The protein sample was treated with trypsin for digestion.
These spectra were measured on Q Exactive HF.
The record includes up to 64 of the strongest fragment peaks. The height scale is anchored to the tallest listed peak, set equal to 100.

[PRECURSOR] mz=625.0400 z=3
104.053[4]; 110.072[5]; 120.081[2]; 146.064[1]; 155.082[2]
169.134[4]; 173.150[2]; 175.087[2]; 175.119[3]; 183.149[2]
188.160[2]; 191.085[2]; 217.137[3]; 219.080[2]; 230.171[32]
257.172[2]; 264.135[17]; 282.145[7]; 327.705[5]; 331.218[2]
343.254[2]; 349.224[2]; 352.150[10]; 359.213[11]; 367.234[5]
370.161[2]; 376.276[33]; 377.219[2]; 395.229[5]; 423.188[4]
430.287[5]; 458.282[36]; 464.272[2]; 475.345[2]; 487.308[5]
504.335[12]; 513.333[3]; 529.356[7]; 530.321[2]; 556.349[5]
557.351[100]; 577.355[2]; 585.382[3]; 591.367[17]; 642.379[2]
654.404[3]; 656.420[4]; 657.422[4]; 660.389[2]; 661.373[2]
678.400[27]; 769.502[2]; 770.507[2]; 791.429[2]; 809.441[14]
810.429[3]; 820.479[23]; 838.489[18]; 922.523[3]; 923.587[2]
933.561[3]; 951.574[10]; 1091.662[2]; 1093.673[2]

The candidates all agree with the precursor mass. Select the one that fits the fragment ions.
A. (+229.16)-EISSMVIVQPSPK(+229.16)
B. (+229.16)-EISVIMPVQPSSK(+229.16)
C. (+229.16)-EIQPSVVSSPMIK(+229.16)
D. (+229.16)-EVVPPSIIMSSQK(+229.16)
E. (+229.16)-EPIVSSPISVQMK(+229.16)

D, peptide (+229.16)-EVVPPSIIMSSQK(+229.16). Matched b and y ions stand at 3 for A, 2 for B, 2 for C, 12 for D and 2 for E.

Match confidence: 90%
Fragment annotation: {"104.05": "immonium M", "191.09": "int MS-CO", "219.08": "int MS", "230.17": "whole tag", "264.14": "int PPS-H2O", "282.15": "int PPS", "331.22": "a1", "359.21": "b1", "376.28": "y1", "395.23": "int PPSI", "430.29": "a2", "458.28": "b2", "487.31": "y2-NH3", "504.34": "y2", "529.36": "a3", "557.35": "b3", "591.37": "y3", "654.40": "b4", "660.39": "y4-H2O", "661.37": "y4-NH3", "678.40": "y4", "791.43": "y5-H2O", "809.44": "y5", "820.48": "b6-H2O", "838.49": "b6", "922.52": "y6", "933.56": "b7-H2O", "951.57": "b7"}